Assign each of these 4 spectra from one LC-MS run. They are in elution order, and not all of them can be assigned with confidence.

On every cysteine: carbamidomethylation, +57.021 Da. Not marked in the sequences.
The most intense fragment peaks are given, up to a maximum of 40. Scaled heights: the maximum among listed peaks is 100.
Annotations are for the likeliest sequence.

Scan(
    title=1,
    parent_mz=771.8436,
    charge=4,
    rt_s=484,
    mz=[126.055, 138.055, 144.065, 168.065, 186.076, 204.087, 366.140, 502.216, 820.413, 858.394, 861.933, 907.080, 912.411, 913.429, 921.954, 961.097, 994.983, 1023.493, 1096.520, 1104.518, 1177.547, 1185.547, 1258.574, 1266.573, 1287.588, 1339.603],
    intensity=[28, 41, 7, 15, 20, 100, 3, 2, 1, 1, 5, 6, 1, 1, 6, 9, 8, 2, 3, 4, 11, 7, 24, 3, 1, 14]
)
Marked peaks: -
Assignment: none found
Neutral mass: 3083.345 Da

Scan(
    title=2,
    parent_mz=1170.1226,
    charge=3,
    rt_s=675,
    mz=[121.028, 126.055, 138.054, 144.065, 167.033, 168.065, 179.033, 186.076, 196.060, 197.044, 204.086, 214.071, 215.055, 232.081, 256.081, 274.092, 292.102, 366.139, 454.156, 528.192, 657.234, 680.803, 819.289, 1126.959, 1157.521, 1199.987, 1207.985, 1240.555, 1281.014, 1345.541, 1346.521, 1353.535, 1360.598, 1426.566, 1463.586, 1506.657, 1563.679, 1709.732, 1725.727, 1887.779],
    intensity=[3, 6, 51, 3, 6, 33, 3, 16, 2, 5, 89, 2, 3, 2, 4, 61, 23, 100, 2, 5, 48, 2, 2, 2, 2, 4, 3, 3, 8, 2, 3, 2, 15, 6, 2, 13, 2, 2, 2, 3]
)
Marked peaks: -
Assignment: no peptide assigned
Neutral mass: 3507.346 Da

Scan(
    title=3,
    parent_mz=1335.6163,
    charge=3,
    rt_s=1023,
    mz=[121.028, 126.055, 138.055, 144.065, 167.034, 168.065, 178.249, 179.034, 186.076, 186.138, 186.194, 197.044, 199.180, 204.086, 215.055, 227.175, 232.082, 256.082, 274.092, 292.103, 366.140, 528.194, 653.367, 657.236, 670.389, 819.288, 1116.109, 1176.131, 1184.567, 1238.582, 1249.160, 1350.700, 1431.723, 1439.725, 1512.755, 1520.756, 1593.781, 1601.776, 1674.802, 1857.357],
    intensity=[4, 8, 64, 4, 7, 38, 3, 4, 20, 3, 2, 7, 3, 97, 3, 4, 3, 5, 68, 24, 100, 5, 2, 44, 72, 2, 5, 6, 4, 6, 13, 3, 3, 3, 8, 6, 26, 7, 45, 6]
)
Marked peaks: -
Assignment: unknown
Neutral mass: 4003.827 Da

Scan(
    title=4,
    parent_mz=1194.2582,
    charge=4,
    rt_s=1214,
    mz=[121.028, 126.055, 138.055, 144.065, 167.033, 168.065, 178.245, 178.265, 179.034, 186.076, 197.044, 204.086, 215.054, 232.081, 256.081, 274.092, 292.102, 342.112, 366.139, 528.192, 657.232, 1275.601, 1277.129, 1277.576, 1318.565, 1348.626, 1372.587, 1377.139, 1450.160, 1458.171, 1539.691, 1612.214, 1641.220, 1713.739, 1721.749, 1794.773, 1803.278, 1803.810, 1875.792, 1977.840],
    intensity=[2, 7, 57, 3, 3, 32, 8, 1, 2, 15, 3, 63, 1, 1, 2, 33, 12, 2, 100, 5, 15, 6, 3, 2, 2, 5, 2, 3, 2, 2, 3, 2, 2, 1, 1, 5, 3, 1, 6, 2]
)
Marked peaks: -
Assignment: unassigned
Neutral mass: 4773.004 Da

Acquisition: Species: Homo sapiens. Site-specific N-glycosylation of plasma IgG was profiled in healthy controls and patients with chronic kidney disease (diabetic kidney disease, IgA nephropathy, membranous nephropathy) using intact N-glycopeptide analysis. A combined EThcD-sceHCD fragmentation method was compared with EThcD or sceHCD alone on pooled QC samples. The sample: run type: pooled QC. Digestion protease: trypsin. Instrument used: Orbitrap Fusion Lumos. Fragmentation used: HCD.